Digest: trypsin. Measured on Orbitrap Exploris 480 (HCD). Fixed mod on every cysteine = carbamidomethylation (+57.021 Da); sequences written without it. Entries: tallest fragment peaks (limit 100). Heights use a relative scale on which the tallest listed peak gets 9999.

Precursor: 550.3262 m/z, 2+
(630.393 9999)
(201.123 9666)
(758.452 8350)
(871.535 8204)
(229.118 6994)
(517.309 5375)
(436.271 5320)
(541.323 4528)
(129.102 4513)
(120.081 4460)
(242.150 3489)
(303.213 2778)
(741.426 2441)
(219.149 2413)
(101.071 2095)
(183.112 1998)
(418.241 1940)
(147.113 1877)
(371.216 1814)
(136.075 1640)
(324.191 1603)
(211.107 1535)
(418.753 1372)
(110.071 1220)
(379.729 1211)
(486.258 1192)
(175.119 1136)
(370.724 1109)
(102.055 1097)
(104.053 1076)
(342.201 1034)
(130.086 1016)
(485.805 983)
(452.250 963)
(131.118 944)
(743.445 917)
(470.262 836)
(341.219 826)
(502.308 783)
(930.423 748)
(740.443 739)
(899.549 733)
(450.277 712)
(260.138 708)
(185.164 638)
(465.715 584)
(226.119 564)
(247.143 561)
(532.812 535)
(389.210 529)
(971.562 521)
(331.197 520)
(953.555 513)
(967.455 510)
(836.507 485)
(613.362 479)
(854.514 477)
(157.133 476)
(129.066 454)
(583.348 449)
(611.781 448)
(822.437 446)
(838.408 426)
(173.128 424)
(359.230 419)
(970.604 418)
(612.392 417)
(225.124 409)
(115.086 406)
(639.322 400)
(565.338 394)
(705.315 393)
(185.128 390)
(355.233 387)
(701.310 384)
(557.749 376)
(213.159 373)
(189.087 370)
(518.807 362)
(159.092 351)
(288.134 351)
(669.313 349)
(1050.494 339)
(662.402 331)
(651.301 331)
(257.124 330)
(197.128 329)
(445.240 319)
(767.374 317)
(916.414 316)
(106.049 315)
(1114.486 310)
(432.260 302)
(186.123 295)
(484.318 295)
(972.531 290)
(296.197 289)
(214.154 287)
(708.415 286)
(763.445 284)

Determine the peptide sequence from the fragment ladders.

The neutral mass calculated from the precursor m/z 550.3262 and charge 2+ is 1098.638 Da.

Here is the y series, read from the C-terminus and starting from water plus a proton (19.018):
y1 147.113: +128.095 = K
y2 303.213: +156.100 = R
y3 418.241: +115.028 = D
y4 517.309: +99.068 = V
y5 630.393: +113.084 = L/I
y6 758.452: +128.059 = Q
y7 871.535: +113.083 = L/I
y8 970.604: +99.069 = V
From the last y ion to the whole peptide (MH+): 129.04 = E

b series | from N-terminus | start H+ (1.007):
b2 229.118: +228.111 = a gap consistent with D + L/I, or E + V, or M + P
b3 342.201: +113.083 = L/I
b4 470.262: +128.061 = Q
b5 583.348: +113.086 = L/I

EVLQLVDRK matches; calculated mass 1098.640 Da. The masses do not tell L from I, so that choice is not read from the ladders.

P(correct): 0.99
Fragment ions: 101.071 = Imm-Q, 102.055 = a1+, 129.102 = y1-H2O+, 130.086 = y1-NH3+, 147.113 = y1+, 185.164 = internal VL-CO, 201.123 = a2+, 211.107 = b2-H2O+, 213.159 = internal VL, 214.154 = internal LQ-CO, 229.118 = b2+, 242.150 = internal LQ, 303.213 = y2+, 324.191 = b3-H2O+, 341.219 = internal VLQ, 342.201 = b3+, 355.233 = internal LQL, 370.724 = y6-H2O++, 371.216 = y6-NH3++, 379.729 = y6++, 418.241 = y3+, 436.271 = y7++, 452.250 = b4-H2O+, 470.262 = b4+, 485.805 = y8++, 517.309 = y4+, 541.323 = p-H2O++, 565.338 = b5-H2O+, 583.348 = b5+, 613.362 = y5-NH3+, 630.393 = y5+, 740.443 = y6-H2O+, 741.426 = y6-NH3+, 758.452 = y6+, 854.514 = y7-NH3+, 871.535 = y7+, 970.604 = y8+
Likely interfering peptide: FVTWM(+15.99)EAQGHNPSK/3 at m/z 549.92, with 247.143 = b2+, 331.197 = y3+, 445.240 = y4+, 639.322 = y6+, 767.374 = y7+, 967.455 = y9+, 1114.486 = y10+